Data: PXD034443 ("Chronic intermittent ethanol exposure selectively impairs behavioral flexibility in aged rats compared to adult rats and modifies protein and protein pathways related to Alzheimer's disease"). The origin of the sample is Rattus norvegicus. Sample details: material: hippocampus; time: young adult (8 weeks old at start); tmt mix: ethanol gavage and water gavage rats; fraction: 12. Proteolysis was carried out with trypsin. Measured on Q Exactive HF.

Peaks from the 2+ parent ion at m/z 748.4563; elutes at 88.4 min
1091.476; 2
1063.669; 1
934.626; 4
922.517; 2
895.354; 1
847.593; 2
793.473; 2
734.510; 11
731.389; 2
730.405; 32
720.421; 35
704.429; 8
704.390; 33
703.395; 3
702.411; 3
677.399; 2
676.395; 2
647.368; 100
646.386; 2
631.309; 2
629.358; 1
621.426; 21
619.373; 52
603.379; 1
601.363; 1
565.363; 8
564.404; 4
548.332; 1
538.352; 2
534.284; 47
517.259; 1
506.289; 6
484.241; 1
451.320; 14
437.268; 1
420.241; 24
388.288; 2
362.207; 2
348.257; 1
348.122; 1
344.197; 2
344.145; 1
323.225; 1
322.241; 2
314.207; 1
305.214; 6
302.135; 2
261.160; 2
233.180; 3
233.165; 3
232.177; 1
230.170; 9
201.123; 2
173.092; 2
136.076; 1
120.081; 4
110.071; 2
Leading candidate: LFTAESLIGLK(tmtpro)
ID confidence: 90%
Lower-ranked matches: nothing close
Modified residues: a TMTpro tag on K11; Formula: C64[13C]7H119N13[15N]2O19; Theoretical neutral mass: 1494.8982 Da; Error: -0.1 ppm; Intensity explained: 16%; Source protein: Coatomer subunit delta (Arcn1, Q66H80); Neutral mass: 1494.898 Da; Stretches of unproven order: L1-F2
Ions assigned:
* 120.08 = imm F
* 233.17 = a2
* 261.16 = b2
* 305.21 = tag ion
* 344.20 = b3-H2O
* 362.21 = b3
* 451.32 = y1
* 564.40 = y2
* 621.43 = y3
* 631.31 = b6-H2O
* 734.51 = y4
* 847.59 = y5
* 934.63 = y6
* 1063.67 = y7